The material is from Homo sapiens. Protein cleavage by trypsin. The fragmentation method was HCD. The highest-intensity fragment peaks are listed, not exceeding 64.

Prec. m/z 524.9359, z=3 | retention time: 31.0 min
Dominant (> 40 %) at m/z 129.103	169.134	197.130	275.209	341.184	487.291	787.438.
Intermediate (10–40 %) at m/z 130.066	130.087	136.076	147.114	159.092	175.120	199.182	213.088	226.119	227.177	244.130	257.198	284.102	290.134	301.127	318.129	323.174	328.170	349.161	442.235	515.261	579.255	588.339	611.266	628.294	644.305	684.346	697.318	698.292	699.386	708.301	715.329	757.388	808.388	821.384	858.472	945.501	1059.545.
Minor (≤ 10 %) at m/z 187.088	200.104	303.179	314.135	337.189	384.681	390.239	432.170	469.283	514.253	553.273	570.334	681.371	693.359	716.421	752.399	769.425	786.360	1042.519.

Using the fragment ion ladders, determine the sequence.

At charge 3+, a precursor m/z of 524.9359 gives a neutral mass of 1571.786 Da.

y series, C-terminal end first, starting from the mass of water plus a proton (19.018):
y1 147.114: +128.096 = K
y2 275.209: +128.095 = K
y3 390.239: +115.030 = D
y4 487.291: +97.052 = P
y5 588.339: +101.048 = T
y7 787.438: +199.099 = a gap that could be A + Q
y8 858.472: +71.034 = A
y9 945.501: +87.029 = S
y10 1059.545: +114.044 = N
From the final y ion to the full peptide (MH+): 513.25 = an unresolved gap

For the b series, read from the N-terminus and start from a proton (1.007):
b2 197.130: +196.123 = a gap that could be P + V
b3 328.170: +131.040 = M
b4 514.253: +186.083 = W
b5 628.294: +114.041 = N
b6 715.329: +87.035 = S
b7 786.360: +71.031 = A

From these steps alone: <196.123>MWNSA<199.099>TPDKK.

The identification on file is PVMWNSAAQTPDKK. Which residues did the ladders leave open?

- PV: calculated 196.121, observed 196.123
- AQ: calculated 199.096, observed 199.099
Calculated mass 1571.777 Da; observed 1571.786 Da.

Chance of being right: 0.99
Ion assignments: 147.114 y1 | 275.209 y2 | 390.239 y3 | 487.291 y4 | 588.339 y5 | 787.438 y7 | 858.472 y8 | 945.501 y9 | 1059.545 y10 | 197.130 b2 | 328.170 b3 | 514.253 b4 | 628.294 b5 | 715.329 b6 | 786.360 b7 | 129.103 y1-H2O | 130.087 y1-NH3 | 257.198 y2-H2O | 469.283 y4-H2O | 769.425 y7-H2O | 1042.519 y10-NH3 | 611.266 b5-NH3 | 697.318 b6-H2O | 169.134 a2 | 200.104 internal AQ | 213.088 internal PD | 244.130 internal DK | 290.134 internal MW-CO | 314.135 internal TPD | 318.129 internal MW | 341.184 internal PDK | 432.170 internal MWN | 442.235 internal TPDK | 159.092 immonium W